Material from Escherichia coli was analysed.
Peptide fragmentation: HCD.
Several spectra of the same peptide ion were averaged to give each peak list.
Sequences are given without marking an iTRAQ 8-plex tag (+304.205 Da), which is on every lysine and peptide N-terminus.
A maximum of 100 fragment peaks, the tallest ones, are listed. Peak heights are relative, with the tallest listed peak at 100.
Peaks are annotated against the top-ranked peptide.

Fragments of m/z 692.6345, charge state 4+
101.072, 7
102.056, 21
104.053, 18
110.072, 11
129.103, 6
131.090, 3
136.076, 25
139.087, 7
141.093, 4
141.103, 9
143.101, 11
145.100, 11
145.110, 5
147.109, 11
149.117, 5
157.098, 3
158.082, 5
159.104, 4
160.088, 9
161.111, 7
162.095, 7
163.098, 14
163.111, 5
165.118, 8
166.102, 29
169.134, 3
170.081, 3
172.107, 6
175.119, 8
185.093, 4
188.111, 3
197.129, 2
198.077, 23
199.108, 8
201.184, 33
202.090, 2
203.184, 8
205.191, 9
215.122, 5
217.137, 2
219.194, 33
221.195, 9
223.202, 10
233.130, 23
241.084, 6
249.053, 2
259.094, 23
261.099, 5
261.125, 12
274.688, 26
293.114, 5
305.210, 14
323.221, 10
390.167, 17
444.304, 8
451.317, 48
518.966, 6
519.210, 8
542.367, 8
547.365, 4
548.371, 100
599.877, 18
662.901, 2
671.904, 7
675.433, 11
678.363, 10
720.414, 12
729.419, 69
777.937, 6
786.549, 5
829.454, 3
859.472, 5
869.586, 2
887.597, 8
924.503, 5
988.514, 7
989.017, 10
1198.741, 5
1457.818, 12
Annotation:
* 102.056 = immonium E
* 104.053 = immonium M
* 136.076 = immonium Y
* 169.134 = int. PV-CO
* 197.129 = int. PV
* 199.108 = int. TP
* 233.130 = int. PY-CO
* 241.084 = int. EE-H2O
* 259.094 = int. EE
* 261.125 = int. PY
* 274.688 = y2++
* 293.114 = int. YE
* 305.210 = intact tag
* 390.167 = int. PYE
* 444.304 = b5++
* 451.317 = y1
* 519.210 = int. PYEE
* 542.367 = b7++
* 548.371 = y2
* 599.877 = b8++
* 662.901 = b10-H2O++
* 671.904 = b10++
* 720.414 = b11-H2O++
* 729.419 = b11++
* 777.937 = b12++
* 786.549 = b4
* 859.472 = b13++
* 869.586 = b5-H2O
* 887.597 = b5
* 988.514 = b15++
* 989.017 = b15++ 13C
* 1198.741 = b8
* 1457.818 = b11
Shortlist: {"RLVITPVDGSDPYEEMIPK": "almost certain"}
Modified residues: only the fixed ones; Theoretical neutral mass: 2766.5087 Da; Explained intensity: 58%; Species: Escherichia coli; Order not fixed by the main ion series: R1-I4, P6-V7, G9-S10, M16-I17